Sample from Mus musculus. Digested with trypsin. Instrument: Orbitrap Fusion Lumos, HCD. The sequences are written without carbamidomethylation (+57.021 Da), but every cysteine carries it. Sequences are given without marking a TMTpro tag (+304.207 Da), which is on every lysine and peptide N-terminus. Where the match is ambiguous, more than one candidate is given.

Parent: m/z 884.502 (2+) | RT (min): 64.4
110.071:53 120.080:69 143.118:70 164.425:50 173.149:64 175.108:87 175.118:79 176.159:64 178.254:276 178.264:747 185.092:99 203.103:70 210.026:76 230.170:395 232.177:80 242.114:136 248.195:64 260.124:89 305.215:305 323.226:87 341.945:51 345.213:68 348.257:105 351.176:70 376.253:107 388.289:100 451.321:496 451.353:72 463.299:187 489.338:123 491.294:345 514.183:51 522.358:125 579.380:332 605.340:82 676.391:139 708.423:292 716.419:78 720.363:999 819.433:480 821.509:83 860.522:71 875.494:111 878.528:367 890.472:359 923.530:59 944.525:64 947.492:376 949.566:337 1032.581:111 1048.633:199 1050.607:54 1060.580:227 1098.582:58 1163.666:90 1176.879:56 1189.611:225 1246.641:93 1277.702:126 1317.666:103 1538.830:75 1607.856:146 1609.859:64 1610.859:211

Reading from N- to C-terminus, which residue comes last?
It is lysine (K).

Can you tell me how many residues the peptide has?
Length: 11 residues.

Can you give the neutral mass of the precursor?
With 1.00728 as the proton mass, (m/z − 1.00728) × 2 = 1766.989 Da.

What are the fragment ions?
451.32 is y1+ +K; 522.36 is y2+ +A; 579.38 is y3+ +G; 708.42 is y4+ +E; 821.51 is y5+ +L; 878.53 is y6+ +G; 949.57 is y7+ +A; 1048.63 is y8+ +V; 1163.67 is y9+ +D; 1277.70 is y10+ +N; 491.29 is b1+ +W; 605.34 is b2+ +N; 720.36 is b3+ +D; 819.43 is b4+ +V; 890.47 is b5+ +A; 947.49 is b6+ +G; 1060.58 is b7+ +L; 1189.61 is b8+ +E; 1246.64 is b9+ +G; 860.52 is y6-H2O+; 463.30 is a1+; 1032.58 is a7+; 875.49 is parent-H2O++; 305.22 is tag ion

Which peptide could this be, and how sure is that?
WNDVAGLEGAK (99%)

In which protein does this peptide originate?
Vacuolar protein sorting-associated protein 4A (Vps4a, Q8VEJ9), residues 126 to 136.

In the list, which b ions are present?
b1, b2, b3, b4, b5, b6, b7, b8 and b9.

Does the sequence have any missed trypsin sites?
Zero missed sites.

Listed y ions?
y1, y2, y3, y4, y5, y6, y7, y8, y9 and y10.